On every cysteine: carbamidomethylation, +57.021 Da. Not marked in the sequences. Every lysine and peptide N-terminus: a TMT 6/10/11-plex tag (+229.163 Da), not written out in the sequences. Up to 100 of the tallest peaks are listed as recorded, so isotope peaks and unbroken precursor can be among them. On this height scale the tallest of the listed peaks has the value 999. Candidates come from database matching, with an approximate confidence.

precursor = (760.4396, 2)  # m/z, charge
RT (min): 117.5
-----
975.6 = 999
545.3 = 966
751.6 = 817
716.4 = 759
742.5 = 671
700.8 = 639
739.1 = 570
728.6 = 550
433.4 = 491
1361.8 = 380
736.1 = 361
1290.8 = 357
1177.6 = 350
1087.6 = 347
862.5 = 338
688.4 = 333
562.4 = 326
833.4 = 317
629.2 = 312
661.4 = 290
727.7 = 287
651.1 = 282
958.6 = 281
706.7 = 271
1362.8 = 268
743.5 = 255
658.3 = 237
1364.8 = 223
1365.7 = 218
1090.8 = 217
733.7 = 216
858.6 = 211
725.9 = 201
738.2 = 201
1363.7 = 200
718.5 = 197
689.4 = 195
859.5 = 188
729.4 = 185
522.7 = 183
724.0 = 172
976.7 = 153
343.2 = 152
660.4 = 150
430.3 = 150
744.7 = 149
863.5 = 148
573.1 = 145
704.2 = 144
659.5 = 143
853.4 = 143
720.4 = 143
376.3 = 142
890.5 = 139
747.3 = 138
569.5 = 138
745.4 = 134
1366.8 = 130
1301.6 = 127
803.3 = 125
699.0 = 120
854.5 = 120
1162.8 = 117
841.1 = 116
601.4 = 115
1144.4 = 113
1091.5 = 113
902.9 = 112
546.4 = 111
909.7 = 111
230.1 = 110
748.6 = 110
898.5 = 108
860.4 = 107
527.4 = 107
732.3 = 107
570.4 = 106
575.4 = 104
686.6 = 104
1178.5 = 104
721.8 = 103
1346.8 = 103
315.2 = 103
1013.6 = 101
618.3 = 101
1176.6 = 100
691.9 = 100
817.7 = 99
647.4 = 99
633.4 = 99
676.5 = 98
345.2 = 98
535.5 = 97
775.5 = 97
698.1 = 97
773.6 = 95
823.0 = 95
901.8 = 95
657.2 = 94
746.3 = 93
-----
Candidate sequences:
1) ISDLSNVEGK - very strong, 99%
PTMs: only the fixed ones
Molecular formula: C60[13C]8H116N14[15N]2O22
Explained intensity: 31%
Cleavages seen: 9 of 9
Species: Mus musculus
Peptide ends: one end was not made by the enzyme
Residues whose order the peaks leave open: none
Fragment annotation:
m/z 315.2: a1
m/z 343.2: b1
m/z 376.3: y1
m/z 430.3: b2
m/z 433.4: y2
m/z 527.4: b3-H2O
m/z 545.3: b3
m/z 546.4: b3 isotope
m/z 562.4: y3
m/z 658.3: b4
m/z 661.4: y4
m/z 751.6: parent-H2O++
m/z 775.5: y5
m/z 862.5: y6
m/z 863.5: y6 isotope
m/z 958.6: b7
m/z 975.6: y7
m/z 976.7: y7 isotope
m/z 1087.6: b8
m/z 1177.6: y9
m/z 1178.5: y9 isotope

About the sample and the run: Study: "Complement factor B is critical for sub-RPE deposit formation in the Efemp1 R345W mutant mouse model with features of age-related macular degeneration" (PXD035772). The sample material stems from Mus musculus. For digestion, trypsin was used. MS/MS on Orbitrap Fusion Lumos, fragmentation by CID. Expect fragment mass errors of up to 0.5 m/z.